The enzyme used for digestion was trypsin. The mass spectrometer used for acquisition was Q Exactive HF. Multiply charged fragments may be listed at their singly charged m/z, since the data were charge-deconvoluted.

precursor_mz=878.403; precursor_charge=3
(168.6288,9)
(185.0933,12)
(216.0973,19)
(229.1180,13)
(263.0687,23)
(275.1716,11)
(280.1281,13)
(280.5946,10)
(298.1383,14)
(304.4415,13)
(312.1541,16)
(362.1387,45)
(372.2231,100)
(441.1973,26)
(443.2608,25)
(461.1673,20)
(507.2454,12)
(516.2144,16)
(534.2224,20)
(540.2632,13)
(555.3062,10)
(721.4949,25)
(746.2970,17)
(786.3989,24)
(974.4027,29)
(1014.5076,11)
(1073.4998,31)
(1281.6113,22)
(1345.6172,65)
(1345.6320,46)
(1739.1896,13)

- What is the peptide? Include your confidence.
  M[Oxidation]DVTAPDVEVSQPSM[Oxidation]EVDVEAPGAK (almost certain)

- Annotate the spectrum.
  [(185.0933, "int. PS"), (216.0973, "int. SQ"), (229.1180, "int. VE"), (263.0687, "b2"), (275.1716, "y3"), (298.1383, "b3-CH4SO"), (312.1541, "int. PDV"), (362.1387, "b3"), (372.2231, "y4"), (441.1973, "int. PDVE"), (443.2608, "y5"), (461.1673, "int. PSM[Oxidation]E"), (516.2144, "b5-H2O"), (534.2224, "b5"), (540.2632, "int. PDVEV"), (746.2970, "b7"), (786.3989, "y8"), (974.4027, "b9"), (1014.5076, "y10"), (1345.6320, "y13")]

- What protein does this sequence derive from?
  Protein AHNAK2 (AHNAK2, Q8IVF2), residues 3260 to 3284.

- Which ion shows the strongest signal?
  It is y4 at m/z 372.2231: the last 4 residues (PGAK), charge 1+.

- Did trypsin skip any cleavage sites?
  Missed cleavages: none.

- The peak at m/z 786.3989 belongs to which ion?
  The peak at m/z 786.3989 belongs to y8, i.e. the last 8 residues (DVEAPGAK), charge 1+.